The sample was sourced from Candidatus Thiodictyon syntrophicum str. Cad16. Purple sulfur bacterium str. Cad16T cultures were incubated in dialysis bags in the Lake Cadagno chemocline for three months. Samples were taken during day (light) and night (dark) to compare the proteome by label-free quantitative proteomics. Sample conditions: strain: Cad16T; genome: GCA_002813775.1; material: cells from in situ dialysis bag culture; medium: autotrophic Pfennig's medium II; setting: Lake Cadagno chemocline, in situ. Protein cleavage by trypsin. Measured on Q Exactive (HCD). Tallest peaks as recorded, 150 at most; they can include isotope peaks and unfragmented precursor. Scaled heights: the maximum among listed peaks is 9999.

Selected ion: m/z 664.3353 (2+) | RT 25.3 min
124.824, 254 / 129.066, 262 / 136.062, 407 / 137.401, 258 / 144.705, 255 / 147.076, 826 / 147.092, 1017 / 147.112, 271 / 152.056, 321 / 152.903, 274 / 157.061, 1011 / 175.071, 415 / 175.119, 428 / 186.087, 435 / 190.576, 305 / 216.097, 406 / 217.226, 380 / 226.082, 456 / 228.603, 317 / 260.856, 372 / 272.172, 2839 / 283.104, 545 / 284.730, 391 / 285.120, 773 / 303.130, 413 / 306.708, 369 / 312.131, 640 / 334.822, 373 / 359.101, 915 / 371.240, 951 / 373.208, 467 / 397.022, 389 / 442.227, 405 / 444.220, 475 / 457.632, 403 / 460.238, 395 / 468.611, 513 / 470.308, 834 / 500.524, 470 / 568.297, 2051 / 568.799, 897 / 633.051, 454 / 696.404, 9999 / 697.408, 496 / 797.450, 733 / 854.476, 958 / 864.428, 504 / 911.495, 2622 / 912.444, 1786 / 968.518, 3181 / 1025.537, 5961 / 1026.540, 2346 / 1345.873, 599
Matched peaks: 175.119 = y1+ | 272.172 = y2+ | 371.240 = y3+ | 470.308 = y4+ | 696.404 = y6+ | 797.450 = y7+ | 854.476 = y8+ | 911.495 = y9+ | 968.518 = y10+ | 1025.537 = y11+ | 175.071 = b2+ | 303.130 = b3+ | 568.297 = y12-H2O++ | 157.061 = b2-H2O+ | 285.120 = b3-H2O+ | 147.076 = a2+ | 186.087 = internal-QG | 216.097 = internal-SQ | 568.799 = y12-H2O++ M+1 | 697.408 = y6+ M+1 | 1026.540 = y11+ M+1
Best candidate: SSQGGGGTPEVVPR
Match confidence: 99%
Mods: none
Calculated mass: 1326.6528 Da
Precursor error: +2.4 ppm
Backbone bonds with an ion: 11 of 13
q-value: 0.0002
Species: Candidatus Thiodictyon
Measured neutral mass: 1326.656 Da